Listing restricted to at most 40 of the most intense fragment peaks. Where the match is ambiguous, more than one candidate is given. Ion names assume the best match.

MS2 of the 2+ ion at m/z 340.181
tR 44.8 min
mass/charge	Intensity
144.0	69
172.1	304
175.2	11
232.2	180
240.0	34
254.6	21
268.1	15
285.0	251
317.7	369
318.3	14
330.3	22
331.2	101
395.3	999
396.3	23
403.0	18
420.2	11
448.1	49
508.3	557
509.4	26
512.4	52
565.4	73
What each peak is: 175.2 -> y(1) +R | 232.2 -> y(2) +G | 395.3 -> y(3) +Y | 508.3 -> y(4) +L | 565.4 -> y(5) +G | 172.1 -> b(3) +GGG | 285.0 -> b(4) +L | 448.1 -> b(5) +Y | 144.0 -> a(3) | 331.2 -> precursor-H2O++ | 396.3 -> y(3) isotope | 509.4 -> y(4) isotope
ID: GGGLYGR
Match probability: 99%
Chemical formula: C29H46N10O9
Calculated mass: 678.3449 Da
Cleavages seen: 5 of 6
From protein: HTH_Tnp_Tc3_2 domain-containing protein (AVEN_111375_1, A0A8X6RX06)
Residues: 84-90
Taxon: Trichonephila clavipes

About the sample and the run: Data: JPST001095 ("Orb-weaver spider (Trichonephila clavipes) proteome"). The sample was obtained from Trichonephila clavipes. Sample conditions: material: dragline silk. enzyme=trypsin. The peptides were measured on LTQ Orbitrap. The fragment scans are low resolution (about ±0.5 m/z).